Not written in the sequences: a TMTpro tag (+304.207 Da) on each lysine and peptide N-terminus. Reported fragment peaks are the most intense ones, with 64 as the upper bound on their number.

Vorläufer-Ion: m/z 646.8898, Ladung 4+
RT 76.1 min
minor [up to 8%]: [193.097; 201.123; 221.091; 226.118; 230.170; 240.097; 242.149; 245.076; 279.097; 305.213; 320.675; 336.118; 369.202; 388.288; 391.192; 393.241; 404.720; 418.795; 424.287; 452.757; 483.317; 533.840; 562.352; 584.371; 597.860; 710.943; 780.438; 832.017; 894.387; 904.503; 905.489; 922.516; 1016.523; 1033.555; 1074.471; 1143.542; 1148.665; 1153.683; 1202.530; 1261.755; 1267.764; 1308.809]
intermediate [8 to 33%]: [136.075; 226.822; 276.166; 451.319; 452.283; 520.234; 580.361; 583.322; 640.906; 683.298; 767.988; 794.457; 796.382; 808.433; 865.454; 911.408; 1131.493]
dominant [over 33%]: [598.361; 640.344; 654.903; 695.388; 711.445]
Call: KVETELILQQVDEK
Conf.: almost certain
Modifications: only the fixed ones
Chemical formula: C97[13C]21H201N21[15N]6O35
Share of listed intensity explained: 49%
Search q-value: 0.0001
From protein: Uncharacterized protein (Bd1184, Q6MNQ6)
Species: Bdellovibrio bacteriovorus
Observed mass: 2583.530 Da
Peak identities: y1 (451.319) | y2 (580.361) | y3 (695.388) | y4 (794.457) | y5 (922.516) | b2^2 (418.795) | b3^2 (483.317) | b4^2 (533.840) | b5^2 (598.361) | b6 (1308.809) | b6^2 (654.903) | b7^2 (711.445) | b8^2 (767.988) | b9^2 (832.017) | y2-18 (562.352) | y5-18 (904.503) | y5-17 (905.489) | y5-18^2 (452.757) | y6-17 (1033.555) | internal LQ (242.149) | internal DE (245.076) | cleaved tag (305.213)
Probably mixed in: FMGPAGYDLYEDTR (3+), giving y2 (276.166) | y3 (391.192) | y4 (520.234) | b2 (583.322) | b3 (640.344) | y5 (683.298) | y6 (796.382) | b5 (808.433) | b6 (865.454) | y7 (911.408) | y8 (1074.471) | y9 (1131.493) | b8 (1143.542) | y10 (1202.530)

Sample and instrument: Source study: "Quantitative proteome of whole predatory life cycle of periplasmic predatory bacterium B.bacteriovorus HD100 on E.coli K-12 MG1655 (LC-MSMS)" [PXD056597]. Material from Bdellovibrio bacteriovorus HD100 was analysed. Experimental condition: strain: HD100 and K-12 MG1655; material: cell pellet; genotype: wild type; medium: Ca/HEPES buffer. Enzyme: trypsin. Instrument | Orbitrap Fusion Lumos.